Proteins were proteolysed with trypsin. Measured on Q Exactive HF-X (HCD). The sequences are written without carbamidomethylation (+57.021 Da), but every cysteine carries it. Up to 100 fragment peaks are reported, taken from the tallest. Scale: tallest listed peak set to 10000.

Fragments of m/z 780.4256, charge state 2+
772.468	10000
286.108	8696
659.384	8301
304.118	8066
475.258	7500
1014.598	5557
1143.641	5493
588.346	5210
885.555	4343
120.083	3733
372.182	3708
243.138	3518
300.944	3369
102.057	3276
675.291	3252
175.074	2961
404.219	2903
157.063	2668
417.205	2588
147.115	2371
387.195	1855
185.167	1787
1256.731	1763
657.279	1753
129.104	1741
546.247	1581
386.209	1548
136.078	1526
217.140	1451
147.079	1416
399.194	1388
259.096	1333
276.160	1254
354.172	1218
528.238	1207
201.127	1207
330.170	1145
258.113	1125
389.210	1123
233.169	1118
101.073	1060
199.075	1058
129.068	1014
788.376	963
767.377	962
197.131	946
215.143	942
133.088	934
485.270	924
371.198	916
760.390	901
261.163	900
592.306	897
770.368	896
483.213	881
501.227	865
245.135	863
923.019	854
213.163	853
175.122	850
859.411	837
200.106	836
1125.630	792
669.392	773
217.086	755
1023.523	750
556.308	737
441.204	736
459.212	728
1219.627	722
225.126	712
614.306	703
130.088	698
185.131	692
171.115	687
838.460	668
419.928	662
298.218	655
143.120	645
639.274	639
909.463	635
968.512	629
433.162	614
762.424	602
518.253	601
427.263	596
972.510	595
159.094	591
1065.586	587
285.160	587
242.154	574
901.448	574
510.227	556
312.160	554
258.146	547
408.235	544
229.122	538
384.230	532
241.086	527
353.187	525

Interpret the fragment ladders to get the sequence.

With a charge of 2+, the precursor at m/z 780.4256 amounts to 1558.837 Da as a neutral molecule.

Take water plus a proton (19.018) as the start and read the y series from the C-terminus:
y1 147.115: +128.097 = K
y2 276.160: +129.045 = E
y3 404.219: +128.059 = Q
y4 475.258: +71.039 = A
y5 588.346: +113.088 = L/I
y6 659.384: +71.038 = A
y7 772.468: +113.084 = L/I
y8 885.555: +113.087 = L/I
y9 1014.598: +129.043 = E
y10 1143.641: +129.043 = E
y11 1256.731: +113.090 = L/I
Last y ion to whole peptide (MH+): 303.11 = residues left unassigned

Stepping through the b ions from the N-terminus, beginning from a proton (1.007):
b2 175.074: +174.067 = maybe S + S
b3 304.118: +129.044 = E
b4 417.205: +113.087 = L/I
b5 546.247: +129.042 = E
b6 675.291: +129.044 = E
b7 788.376: +113.085 = L/I
b9 972.510: +184.134 = a gap, perhaps A + L/I

Putting the steps together: [174.067 Da]ELEELLALAQEK. This is not a full sequence. Mass does not tell L from I, so L stands for either.

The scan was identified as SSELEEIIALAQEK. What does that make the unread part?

174.067 Da is SS, whose residues add up to 174.064.
Its calculated mass is 1558.809 Da, and the precursor gives 1558.837.

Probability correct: 0.99
Peak annotations: 101.07 -> imm(Q), 102.06 -> imm(E), 129.10 -> y_1-H2O+, 130.09 -> y_1-NH3+, 147.08 -> a_2+, 147.12 -> y_1+, 157.06 -> b_2-H2O+, 175.07 -> b_2+, 185.13 -> IA internal, 199.08 -> SE-H2O internal, 200.11 -> AQ internal, 215.14 -> EL-CO internal, 217.09 -> SE internal, 225.13 -> EL-H2O internal, 241.09 -> EE-H2O internal, 243.14 -> EL internal, 258.11 -> QE internal, 258.15 -> y_2-H2O+, 259.10 -> EE internal, 276.16 -> y_2+, 286.11 -> b_3-H2O+, 298.22 -> IIA internal, 304.12 -> b_3+, 312.16 -> SEL-H2O internal, 330.17 -> SEL internal, 354.17 -> ELE-H2O internal, 372.18 -> ELE internal, 384.23 -> ALAQ internal, 386.21 -> y_3-H2O+, 387.20 -> y_3-NH3+, 389.21 -> a_4+, 399.19 -> b_4-H2O+, 404.22 -> y_3+, 417.21 -> b_4+, 427.26 -> EIIA internal, 459.21 -> SELE internal, 475.26 -> y_4+, 485.27 -> LEEI internal, 501.23 -> ELEE internal, 518.25 -> a_5+, 528.24 -> b_5-H2O+, 546.25 -> b_5+, 588.35 -> y_5+, 657.28 -> b_6-H2O+, 659.38 -> y_6+, 675.29 -> b_6+, 770.37 -> b_7-H2O+, 772.47 -> y_7+, 788.38 -> b_7+, 885.56 -> y_8+, 972.51 -> b_9+, 1014.60 -> y_9+, 1125.63 -> y_10-H2O+, 1143.64 -> y_10+, 1256.73 -> y_11+